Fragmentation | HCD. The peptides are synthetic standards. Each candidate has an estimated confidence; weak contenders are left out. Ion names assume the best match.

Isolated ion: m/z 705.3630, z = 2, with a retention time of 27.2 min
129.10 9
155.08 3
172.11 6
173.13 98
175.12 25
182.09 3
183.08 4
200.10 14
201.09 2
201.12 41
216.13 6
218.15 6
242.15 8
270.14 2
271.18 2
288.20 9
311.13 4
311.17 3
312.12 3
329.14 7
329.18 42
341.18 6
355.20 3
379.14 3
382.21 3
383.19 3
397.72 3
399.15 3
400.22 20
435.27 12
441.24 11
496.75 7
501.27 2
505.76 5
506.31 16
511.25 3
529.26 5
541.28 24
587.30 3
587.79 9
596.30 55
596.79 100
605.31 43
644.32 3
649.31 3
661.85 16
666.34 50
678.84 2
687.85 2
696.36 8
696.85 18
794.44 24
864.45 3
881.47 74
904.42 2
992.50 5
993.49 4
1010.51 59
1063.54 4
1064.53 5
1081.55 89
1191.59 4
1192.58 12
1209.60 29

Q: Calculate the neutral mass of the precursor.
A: 1408.711 Da. Working: subtract the proton mass 1.00728 from the m/z, then multiply by 2.

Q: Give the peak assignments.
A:
y1	175.12
y2	288.20
y3	435.27
y4	506.31
y5	666.34
y6	794.44
y6 2+	397.72
y7	881.47
y7 2+	441.24
y8	1010.51
y8 2+	505.76
y9	1081.55
y9 2+	541.28
y10	1209.60
y10 2+	605.31
y11 2+	661.85
b2	201.12
b3	329.18
b4	400.22
b5	529.26
b8	904.42
y2-NH3	271.18
y5-NH3	649.31
y7-NH3	864.45
y8-H2O	992.50
y8-NH3	993.49
y8-H2O 2+	496.75
y9-H2O	1063.54
y9-NH3	1064.53
y10-H2O	1191.59
y10-NH3	1192.58
y10-H2O 2+	596.30
y10-NH3 2+	596.79
b3-H2O	311.17
b4-H2O	382.21
b4-NH3	383.19
b5-H2O	511.25
a2	173.13
a5	501.27
parent-H2O 2+	696.36
parent-NH3 2+	696.85
QA-CO internal	172.11
AE-H2O internal	183.08
QA internal	200.10
AE internal	201.09
SK internal	216.13
LQ internal	242.15
QAE-H2O internal	311.13
QAE internal	329.14
C(cam)AF internal	379.14

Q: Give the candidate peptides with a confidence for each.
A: SLQAESKC(cam)AFLR
Chance of being right: 0.99